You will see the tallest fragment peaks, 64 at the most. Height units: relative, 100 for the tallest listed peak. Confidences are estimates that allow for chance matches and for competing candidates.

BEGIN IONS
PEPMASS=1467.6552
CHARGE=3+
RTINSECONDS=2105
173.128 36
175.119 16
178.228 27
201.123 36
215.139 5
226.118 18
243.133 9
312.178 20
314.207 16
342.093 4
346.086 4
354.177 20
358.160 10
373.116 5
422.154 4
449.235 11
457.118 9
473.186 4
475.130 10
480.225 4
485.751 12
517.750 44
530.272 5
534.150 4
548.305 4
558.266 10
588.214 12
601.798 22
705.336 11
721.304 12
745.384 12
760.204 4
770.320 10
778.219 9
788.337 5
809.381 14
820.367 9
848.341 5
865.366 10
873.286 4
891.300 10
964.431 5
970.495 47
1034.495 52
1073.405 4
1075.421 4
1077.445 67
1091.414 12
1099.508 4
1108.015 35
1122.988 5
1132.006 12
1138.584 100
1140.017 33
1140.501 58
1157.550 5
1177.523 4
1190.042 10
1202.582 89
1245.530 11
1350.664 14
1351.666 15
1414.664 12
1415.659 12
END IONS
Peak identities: 173.128 (a2); 175.119 (y1); 201.123 (b2); 215.139 (internal LE-CO); 226.118 (internal PQ); 243.133 (internal LE); 312.178 (y2); 314.207 (b3); 346.086 (internal DDD); 354.177 (internal PQQ); 358.160 (internal LED); 373.116 (internal C(cam)PD); 422.154 (internal EEY); 449.235 (y3); 473.186 (internal LEDD); 475.130 (internal EDDD); 480.225 (internal QGFF); 485.751 (y10-CH4SO^2+); 517.750 (y10^2+); 548.305 (y4); 558.266 (internal PQQGF); 601.798 (y12^2+); 705.336 (internal PQQGFF); 745.384 (y7-CH4SO); 770.320 (b7-H2O); 788.337 (b7); 809.381 (y7); 970.495 (y10-CH4SO); 1034.495 (y10); 1073.405 (b10-H2O); 1091.414 (b10); 1108.015 (y21-CH4SO^2+); 1138.584 (y12-CH4SO); 1140.017 (y21^2+); 1202.582 (y12); 1350.664 (y14-CH4SO); 1351.666 (y14-CH4SO isotope); 1414.664 (y14); 1415.659 (y14 isotope)
Top hit: SLLEDDDMGDLVDAEEYLVPQQGFFC(cam)PDPAPGAGGM(ox)VHHR [high, 90%]
Intensity explained: 72%
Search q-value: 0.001
Protein: Receptor tyrosine-protein kinase erbB-2 (ERBB2, P04626)
Residues: 1007-1046
Protein's organism: Homo sapiens
Stretches of unproven order: S1-L2, E4-D7, M8-D10, L11-V19, P20-C26, P27-D28, P29-A30, P31-A33, G34-M36

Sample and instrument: Sample: Homo sapiens. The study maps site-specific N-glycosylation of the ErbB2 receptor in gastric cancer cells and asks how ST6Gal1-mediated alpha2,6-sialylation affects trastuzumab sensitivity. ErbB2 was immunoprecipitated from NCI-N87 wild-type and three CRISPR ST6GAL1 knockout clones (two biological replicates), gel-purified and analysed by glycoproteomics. Recorded for this sample: material: ErbB2 immunoprecipitate, gel band. Proteolysis was carried out with trypsin. Measured on Orbitrap Fusion (HCD).